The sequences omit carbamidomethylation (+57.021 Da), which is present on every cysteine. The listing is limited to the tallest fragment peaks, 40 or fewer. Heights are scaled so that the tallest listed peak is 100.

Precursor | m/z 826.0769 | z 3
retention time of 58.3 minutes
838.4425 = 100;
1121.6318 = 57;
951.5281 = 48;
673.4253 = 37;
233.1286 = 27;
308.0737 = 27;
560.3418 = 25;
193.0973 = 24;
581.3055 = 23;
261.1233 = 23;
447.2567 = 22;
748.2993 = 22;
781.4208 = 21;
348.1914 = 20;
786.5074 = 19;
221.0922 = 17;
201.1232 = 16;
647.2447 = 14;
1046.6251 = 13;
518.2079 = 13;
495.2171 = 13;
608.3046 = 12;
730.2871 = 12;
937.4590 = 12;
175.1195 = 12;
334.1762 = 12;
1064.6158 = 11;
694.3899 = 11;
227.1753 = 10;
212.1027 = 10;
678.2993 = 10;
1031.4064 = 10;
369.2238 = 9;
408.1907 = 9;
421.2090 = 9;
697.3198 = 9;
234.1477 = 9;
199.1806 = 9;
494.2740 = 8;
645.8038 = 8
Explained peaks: 175.1195: y1; 199.1806: internal LI-CO; 201.1232: internal SL; 212.1027: internal PN; 227.1753: internal LI; 308.0737: b2; 494.2740: y4; 495.2171: internal PEGPN; 518.2079: b4; 581.3055: y5; 608.3046: internal PEGPNI; 694.3899: y6; 730.2871: b6-H2O; 748.2993: b6; 781.4208: y7; 838.4425: y8; 951.5281: y9; 1031.4064: b9; 1064.6158: y10; 1121.6318: y11
ID: M(ox)CPIETPEGPNIGLIGSLSTFAR - 99%
PTMs: oxidation on M1; Chemical formula: C107H174N28O35S2; Calculated monoisotopic mass: 2475.2138 Da; Mass error: -2.0 ppm; Protein match: DNA-directed RNA polymerase subunit beta (rpoB, Q0RRT0); Precursor neutral mass: 2475.209 Da

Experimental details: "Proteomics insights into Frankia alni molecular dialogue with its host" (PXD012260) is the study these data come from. organism=Frankia alni ACN14a. The protein sample was treated with trypsin for digestion. For these measurements the instrument was Q Exactive.